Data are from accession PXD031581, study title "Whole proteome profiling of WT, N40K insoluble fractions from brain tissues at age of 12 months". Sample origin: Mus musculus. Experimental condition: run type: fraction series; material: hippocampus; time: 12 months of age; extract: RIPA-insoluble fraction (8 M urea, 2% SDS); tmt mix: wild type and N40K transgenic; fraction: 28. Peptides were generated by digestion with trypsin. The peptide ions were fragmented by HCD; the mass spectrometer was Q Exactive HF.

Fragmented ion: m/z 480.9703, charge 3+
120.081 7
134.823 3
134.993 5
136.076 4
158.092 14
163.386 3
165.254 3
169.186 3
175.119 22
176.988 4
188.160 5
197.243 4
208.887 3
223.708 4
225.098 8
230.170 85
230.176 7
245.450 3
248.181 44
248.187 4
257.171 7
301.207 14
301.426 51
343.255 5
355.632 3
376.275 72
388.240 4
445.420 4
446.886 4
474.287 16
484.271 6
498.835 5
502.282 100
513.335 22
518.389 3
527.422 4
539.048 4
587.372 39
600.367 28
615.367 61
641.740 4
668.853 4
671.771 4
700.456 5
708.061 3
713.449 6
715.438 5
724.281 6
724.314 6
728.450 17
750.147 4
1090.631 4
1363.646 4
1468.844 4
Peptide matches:
1) (tmt)-ASNLLLSHK(tmt), 0.99
Chemical formula: C59[13C]8H115N15[15N]2O17
Monoisotopic mass: 1439.8866 Da
Share of listed intensity explained: 64%
Bond coverage: 8 of 8
Protein match: Serine/threonine-protein kinase VRK1 (Vrk1, Q80X41)
Observed mass: 1439.889 Da
Order taken from the database: none
Peak assignments: 502.282 [b3], 230.170 [whole tag], 376.275 [y1], 615.367 [b4], 587.372 [a4], 600.367 [y3], 513.335 [y2], 728.450 [b5], 474.287 [a3], 301.207 [b1], 225.098 [int. SH], 257.171 [y2++], 713.449 [y4], 484.271 [b3-H2O], 700.456 [a5], 388.240 [b2]